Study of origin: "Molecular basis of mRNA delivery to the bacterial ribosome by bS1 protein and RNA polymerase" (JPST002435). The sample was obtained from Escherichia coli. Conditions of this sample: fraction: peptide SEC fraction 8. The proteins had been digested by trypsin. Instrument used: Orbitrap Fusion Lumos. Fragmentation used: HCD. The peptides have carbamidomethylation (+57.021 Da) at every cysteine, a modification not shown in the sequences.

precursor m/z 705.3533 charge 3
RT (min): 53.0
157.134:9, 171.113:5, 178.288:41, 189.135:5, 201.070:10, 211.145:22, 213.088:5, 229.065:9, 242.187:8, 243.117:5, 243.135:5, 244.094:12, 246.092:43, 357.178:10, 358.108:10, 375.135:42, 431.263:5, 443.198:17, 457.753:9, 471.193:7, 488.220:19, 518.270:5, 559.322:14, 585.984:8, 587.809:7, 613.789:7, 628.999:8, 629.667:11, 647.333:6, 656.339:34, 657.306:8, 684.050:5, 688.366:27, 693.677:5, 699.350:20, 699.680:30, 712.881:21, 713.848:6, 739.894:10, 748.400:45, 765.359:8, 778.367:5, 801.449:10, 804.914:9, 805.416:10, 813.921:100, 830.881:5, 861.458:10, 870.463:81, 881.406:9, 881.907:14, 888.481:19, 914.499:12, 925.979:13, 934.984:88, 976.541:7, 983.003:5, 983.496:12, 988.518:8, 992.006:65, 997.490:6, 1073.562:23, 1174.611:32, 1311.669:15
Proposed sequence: MNELMALHTGQSLEQIE(me)R 0.45; else MNELMALHTGQSLEQIER(me) 0.40
The fragments leave the site open.
From protein: ATP-dependent Clp protease proteolytic subunit (clpP, P0A6G9)
Protein's organism: Escherichia coli
Neutral mass: 2113.038 Da
Fragment ions (best match):
157.134:9 ?, 171.113:5 ?, 178.288:41 ?, 189.135:5 ?, 201.070:10 ?, 211.145:22 ?, 213.088:5 ?, 229.065:9 b2-NH3, 242.187:8 ?, 243.117:5 ?, 243.135:5 int EL, 244.094:12 int NE, 246.092:43 b2, 357.178:10 int NEL, 358.108:10 b3-NH3, 375.135:42 b3, 431.263:5 y3, 443.198:17 ?, 457.753:9 ?, 471.193:7 b4-NH3, 488.220:19 b4, 518.270:5 ?, 559.322:14 y4, 585.984:8 ?, 587.809:7 y10^2, 613.789:7 b11^2, 628.999:8 ?, 629.667:11 ?, 647.333:6 y11-H2O^2, 656.339:34 y11^2, 657.306:8 b12^2, 684.050:5 ?, 688.366:27 y5, 693.677:5 ?, 699.350:20 precursor-H2O^3, 699.680:30 precursor-NH3^3, 712.881:21 y12^2, 713.848:6 b13^2, 739.894:10 ?, 748.400:45 y13^2, 765.359:8 ?, 778.367:5 b14^2, 801.449:10 y6, 804.914:9 y14-H2O^2, 805.416:10 y14-H2O^2+i, 813.921:100 y14^2, 830.881:5 ?, 861.458:10 y15-H2O^2, 870.463:81 y15^2, 881.406:9 ?, 881.907:14 ?, 888.481:19 y7, 914.499:12 ?, 925.979:13 y16-H2O^2, 934.984:88 y16^2, 976.541:7 ?, 983.003:5 y17-H2O^2, 983.496:12 y17-NH3^2, 988.518:8 ?, 992.006:65 y17^2, 997.490:6 ?, 1073.562:23 y9, 1174.611:32 y10, 1311.669:15 y11